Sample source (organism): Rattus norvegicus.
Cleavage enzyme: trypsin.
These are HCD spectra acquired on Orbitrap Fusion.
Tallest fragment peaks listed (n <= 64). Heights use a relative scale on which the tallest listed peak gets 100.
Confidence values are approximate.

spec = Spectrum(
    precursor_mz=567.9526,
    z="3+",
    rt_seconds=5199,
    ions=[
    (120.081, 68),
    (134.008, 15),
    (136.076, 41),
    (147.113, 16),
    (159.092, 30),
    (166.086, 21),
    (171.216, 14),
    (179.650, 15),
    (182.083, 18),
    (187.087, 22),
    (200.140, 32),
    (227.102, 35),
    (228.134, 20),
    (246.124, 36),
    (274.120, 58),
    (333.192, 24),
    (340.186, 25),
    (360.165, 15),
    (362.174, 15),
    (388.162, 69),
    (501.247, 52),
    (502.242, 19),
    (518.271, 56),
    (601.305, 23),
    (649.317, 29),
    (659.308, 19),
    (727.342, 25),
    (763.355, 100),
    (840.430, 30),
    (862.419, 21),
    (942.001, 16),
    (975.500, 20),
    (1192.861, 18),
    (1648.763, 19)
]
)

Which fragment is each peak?
147.113 -> y1 | 159.092 -> imm(W) | 200.140 -> internal-NI-CO | 227.102 -> internal-PE | 228.134 -> internal-NI | 246.124 -> a2 | 274.120 -> b2 | 333.192 -> y2 | 340.186 -> internal-IPE | 360.165 -> a3 | 388.162 -> b3 | 501.247 -> b4 | 518.271 -> y4 | 601.305 -> y10++ | 649.317 -> y5 | 727.342 -> b6 | 763.355 -> y6 | 840.430 -> b7 | 862.419 -> y7 | 975.500 -> y8

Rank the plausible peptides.
SWNIPELVNMGQWK - 0.99

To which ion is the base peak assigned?
The peak at m/z 763.355 comes from y6, that is, the last 6 residues (NMGQWK), charge 1+.

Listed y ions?
y1, y2, y4, y5, y6, y7, y8 and y10.

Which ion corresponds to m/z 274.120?
At m/z 274.120: b2, corresponding to the first 2 residues (SW), charge 1+.

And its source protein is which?
Complement C3 (C3, P01026), residues 192 to 205.